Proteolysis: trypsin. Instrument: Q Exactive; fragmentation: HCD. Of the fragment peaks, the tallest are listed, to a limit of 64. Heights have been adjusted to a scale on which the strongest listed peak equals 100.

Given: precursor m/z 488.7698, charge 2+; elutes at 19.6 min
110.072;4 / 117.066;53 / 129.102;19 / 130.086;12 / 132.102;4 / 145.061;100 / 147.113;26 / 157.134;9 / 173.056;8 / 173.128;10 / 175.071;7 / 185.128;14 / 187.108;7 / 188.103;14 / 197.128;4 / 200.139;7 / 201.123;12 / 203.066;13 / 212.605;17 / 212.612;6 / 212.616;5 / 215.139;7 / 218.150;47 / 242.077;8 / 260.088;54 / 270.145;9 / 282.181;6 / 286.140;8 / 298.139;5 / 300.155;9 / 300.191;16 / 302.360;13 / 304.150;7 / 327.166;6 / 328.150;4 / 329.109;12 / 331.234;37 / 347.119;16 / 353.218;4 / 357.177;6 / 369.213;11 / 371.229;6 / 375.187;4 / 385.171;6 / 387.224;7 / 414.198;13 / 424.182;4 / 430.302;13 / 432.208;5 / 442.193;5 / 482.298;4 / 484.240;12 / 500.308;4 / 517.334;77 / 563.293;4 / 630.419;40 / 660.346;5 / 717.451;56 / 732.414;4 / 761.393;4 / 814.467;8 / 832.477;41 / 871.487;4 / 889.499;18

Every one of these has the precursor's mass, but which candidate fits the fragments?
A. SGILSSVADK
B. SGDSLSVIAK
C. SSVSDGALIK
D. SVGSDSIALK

SGDSLSVIAK, option B.

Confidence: high
Fragment assignments: a2 117.066, y1-H2O 129.102, y1-NH3 130.086, b2 145.061, y1 147.113, internal IA-CO 157.134, internal GD 173.056, internal DS-CO 175.071, internal IA 185.128, internal SV 187.108, y2-H2O 200.139, y2-NH3 201.123, internal DS 203.066, y2 218.150, b3-H2O 242.077, b3 260.088, internal LSV-H2O 282.181, internal LSV 300.191, b4-H2O 329.109, y3 331.234, b4 347.119, internal SVIA 371.229, internal SLSV 387.224, y4 430.302, b5-H2O 442.193, y5-NH3 500.308, y5 517.334, y6 630.419, y7 717.451, y8-H2O 814.467, y8 832.477, y9-H2O 871.487, y9 889.499